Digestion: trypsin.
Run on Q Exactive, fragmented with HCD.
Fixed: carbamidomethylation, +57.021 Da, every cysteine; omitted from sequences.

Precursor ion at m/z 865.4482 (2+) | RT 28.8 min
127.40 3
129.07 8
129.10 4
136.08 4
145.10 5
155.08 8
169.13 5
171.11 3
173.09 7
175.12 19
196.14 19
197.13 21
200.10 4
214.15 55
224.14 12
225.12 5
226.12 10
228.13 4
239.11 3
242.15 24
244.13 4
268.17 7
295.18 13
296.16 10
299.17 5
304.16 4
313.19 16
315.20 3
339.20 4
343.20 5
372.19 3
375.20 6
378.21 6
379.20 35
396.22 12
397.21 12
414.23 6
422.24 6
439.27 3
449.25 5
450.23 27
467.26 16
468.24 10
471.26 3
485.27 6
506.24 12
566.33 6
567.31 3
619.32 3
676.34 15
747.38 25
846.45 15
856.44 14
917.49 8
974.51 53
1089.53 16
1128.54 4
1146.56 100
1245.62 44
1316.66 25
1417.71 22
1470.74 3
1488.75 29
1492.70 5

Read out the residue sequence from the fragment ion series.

Taking the precursor at m/z 865.4482 with its charge of 2+, we get a neutral mass of 1728.882 Da.

From the C-terminus, the y series, with water plus one proton (19.018) as its origin:
y1 175.12: +156.10 = R
y2 304.16: +129.04 = E
y3 375.20: +71.04 = A
y4 506.24: +131.04 = M
y5 619.32: +113.08 = L/I
y6 676.34: +57.02 = G
y7 747.38: +71.04 = A
y8 846.45: +99.07 = V
y9 917.49: +71.04 = A
y10 974.51: +57.02 = G
y11 1089.53: +115.02 = D
y12 1146.56: +57.03 = G
y13 1245.62: +99.06 = V
y14 1316.66: +71.04 = A
y15 1417.71: +101.05 = T
y16 1488.75: +71.04 = A
MH+ - last y ion: 241.14 = a gap that could be L/I + Q

The b ladder begins at 1.007 (a proton) and is read from the N-terminus:
b2 242.15: +241.14 = a gap that could be L/I + Q
b3 313.19: +71.04 = A
b4 414.23: +101.04 = T
b5 485.27: +71.04 = A

These singly charged ions give only part of the sequence: {241.14}ATAVGDGAVAGLMAER. Mass does not tell L from I, so L stands for either.

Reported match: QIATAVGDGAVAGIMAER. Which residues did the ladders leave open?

241.14 = QI (calculated 241.143)
Whole peptide: calculated 1728.883 Da, measured 1728.882.

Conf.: firm
Peaks accounted for: y12 = 1146.56, a2 = 214.15, y10 = 974.51, y13 = 1245.62, y16 = 1488.75, y7 = 747.38, y14 = 1316.66, b2 = 242.15, y15 = 1417.71, y1 = 175.12, b3 = 313.19, b5-H2O = 467.26, y11 = 1089.53, y6 = 676.34, y8 = 846.45, precursor-H2O^2 = 856.44, b3-H2O = 295.18, b4-H2O = 396.22, y4 = 506.24, b4-NH3 = 397.21, b2-H2O = 224.14, b5-NH3 = 468.24, ATA-H2O internal = 226.12, b3-NH3 = 296.16, GA internal = 129.07, y9 = 917.49, AT-H2O internal = 155.08, AT internal = 173.09, b4 = 414.23, y3 = 375.20, b6-H2O = 566.33, b5 = 485.27, ATAV internal = 343.20, b2-NH3 = 225.12, AT-CO internal = 145.10, GAVA internal = 299.17, ATA internal = 244.13, AVG internal = 228.13, y2 = 304.16, y12-H2O = 1128.54, y16-H2O = 1470.74, AV internal = 171.11, y5 = 619.32, b6-NH3 = 567.31